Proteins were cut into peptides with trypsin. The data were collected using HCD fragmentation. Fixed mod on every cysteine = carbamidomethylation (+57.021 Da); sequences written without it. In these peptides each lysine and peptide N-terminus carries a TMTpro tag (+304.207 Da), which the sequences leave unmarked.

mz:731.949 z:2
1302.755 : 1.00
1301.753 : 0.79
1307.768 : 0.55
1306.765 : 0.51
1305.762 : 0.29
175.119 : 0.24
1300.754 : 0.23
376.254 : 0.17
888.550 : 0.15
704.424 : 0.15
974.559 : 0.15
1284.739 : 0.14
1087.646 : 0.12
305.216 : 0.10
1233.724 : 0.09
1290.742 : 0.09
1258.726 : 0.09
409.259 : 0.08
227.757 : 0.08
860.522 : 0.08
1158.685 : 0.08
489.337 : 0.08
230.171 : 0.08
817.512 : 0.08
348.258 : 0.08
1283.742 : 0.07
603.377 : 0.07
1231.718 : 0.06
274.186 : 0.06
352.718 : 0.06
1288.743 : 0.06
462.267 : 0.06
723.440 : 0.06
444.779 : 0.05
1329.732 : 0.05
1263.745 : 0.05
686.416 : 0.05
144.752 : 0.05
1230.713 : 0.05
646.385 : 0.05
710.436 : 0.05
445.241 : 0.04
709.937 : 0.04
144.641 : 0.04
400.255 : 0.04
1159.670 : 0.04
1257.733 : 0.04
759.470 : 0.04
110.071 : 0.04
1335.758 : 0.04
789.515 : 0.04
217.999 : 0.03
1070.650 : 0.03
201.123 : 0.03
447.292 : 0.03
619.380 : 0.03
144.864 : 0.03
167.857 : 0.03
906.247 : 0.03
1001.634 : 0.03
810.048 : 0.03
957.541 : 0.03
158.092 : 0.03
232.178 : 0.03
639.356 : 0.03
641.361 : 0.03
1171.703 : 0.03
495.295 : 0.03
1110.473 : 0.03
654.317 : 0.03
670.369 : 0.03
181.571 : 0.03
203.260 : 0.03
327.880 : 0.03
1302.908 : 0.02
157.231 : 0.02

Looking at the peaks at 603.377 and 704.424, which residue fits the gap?
Taking the difference yields 101.047, in agreement with threonine (T), residue mass 101.048.

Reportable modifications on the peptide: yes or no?
No modifications to list.

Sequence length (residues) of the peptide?
The peptide is 11 residues long.

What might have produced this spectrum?
- AINTLALSTVR (prob. 99%)

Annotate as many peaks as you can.
* 175.12 = y1
* 274.19 = y2
* 462.27 = y4
* 646.39 = y6
* 759.47 = y7
* 860.52 = y8
* 974.56 = y9
* 1087.65 = y10
* 376.25 = b1
* 489.34 = b2
* 603.38 = b3
* 704.42 = b4
* 817.51 = b5
* 888.55 = b6
* 1001.63 = b7
* 158.09 = y1-NH3
* 445.24 = y4-NH3
* 957.54 = y9-NH3
* 686.42 = b4-H2O
* 1070.65 = b8-H2O
* 1171.70 = b9-H2O
* 348.26 = a1
* 789.52 = a5
* 723.44 = p-NH3²⁺
* 305.22 = intact tag

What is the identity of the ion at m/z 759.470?
Peak at m/z 759.470, assigned y7: the last 7 residues (LALSTVR), charge 1+.

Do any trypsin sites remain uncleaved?
It has none.

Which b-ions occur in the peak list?
b1, b2, b3, b4, b5, b6 and b7.